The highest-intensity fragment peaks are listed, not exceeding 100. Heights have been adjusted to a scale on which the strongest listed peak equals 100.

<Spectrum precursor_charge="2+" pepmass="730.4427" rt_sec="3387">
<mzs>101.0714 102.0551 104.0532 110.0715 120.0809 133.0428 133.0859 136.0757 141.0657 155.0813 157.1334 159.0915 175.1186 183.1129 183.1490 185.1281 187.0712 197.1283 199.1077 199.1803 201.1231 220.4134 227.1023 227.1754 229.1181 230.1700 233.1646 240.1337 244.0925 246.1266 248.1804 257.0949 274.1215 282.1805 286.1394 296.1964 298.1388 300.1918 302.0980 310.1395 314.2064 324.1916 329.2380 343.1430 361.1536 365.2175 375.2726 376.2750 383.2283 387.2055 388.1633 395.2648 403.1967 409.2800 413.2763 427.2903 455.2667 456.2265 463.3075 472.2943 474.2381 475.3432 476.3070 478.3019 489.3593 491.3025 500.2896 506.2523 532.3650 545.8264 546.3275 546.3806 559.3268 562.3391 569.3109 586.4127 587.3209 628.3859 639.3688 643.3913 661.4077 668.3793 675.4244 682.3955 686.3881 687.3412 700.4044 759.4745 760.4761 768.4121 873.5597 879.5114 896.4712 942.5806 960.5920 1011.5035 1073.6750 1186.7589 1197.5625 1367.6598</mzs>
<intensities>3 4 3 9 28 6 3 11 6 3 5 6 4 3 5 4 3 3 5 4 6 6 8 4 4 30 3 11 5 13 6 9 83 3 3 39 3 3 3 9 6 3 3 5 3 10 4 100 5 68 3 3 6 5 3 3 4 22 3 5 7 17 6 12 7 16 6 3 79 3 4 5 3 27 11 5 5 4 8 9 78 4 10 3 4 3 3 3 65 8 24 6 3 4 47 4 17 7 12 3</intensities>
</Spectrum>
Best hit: LC[Carbamidomethyl]LLSLVEGVK[TMT6plex] (almost certain, 99%)
Mods: carbamidomethylation on C2 and a TMT 6/10/11-plex tag on K11
Calculated monoisotopic mass: 1458.8683 Da
Precursor mass error: +1.8 ppm
Intensity explained: 66%
Bond coverage: 9 of 10
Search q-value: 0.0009
Source protein: Anthranilate synthase component I family protein (DQK91_05025, A0A6P1ZKA9)
Position in protein: 160-170
Neutral mass: 1458.871 Da
Explained peaks:
376.2750,y1
475.3432,y2
532.3650,y3
661.4077,y4
760.4761,y5
873.5597,y6
960.5920,y7
1073.6750,y8
1186.7589,y9
274.1215,b2
387.2055,b3
500.2896,b4
587.3209,b5
700.4044,b6
643.3913,y4-18
942.5806,y7-18
569.3109,b5-18
682.3955,b6-18
246.1266,a2
472.2943,a4
559.3268,a5
183.1129,int LS-18
187.0712,int EG
199.1803,int LL-28
201.1231,int LS
227.1754,int LL
229.1181,int VE
282.1805,int SLV-18
286.1394,int VEG
296.1964,int LLS-18
300.1918,int SLV
314.2064,int LLS
413.2763,int LSLV
427.2903,int LLSL
474.2381,int C[Carbamidomethyl]LLS
102.0551,Imm-E
133.0428,Imm-C(cam)
230.1700,tag ion

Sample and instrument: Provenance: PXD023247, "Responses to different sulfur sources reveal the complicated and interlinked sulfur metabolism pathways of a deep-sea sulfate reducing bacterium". The sample under study is from Oceanidesulfovibrio marinus. Recorded for this sample: run type: fraction series; strain: CS1; material: cells. The enzyme used for digestion was trypsin. Spectra were recorded on Q Exactive Plus using HCD fragmentation.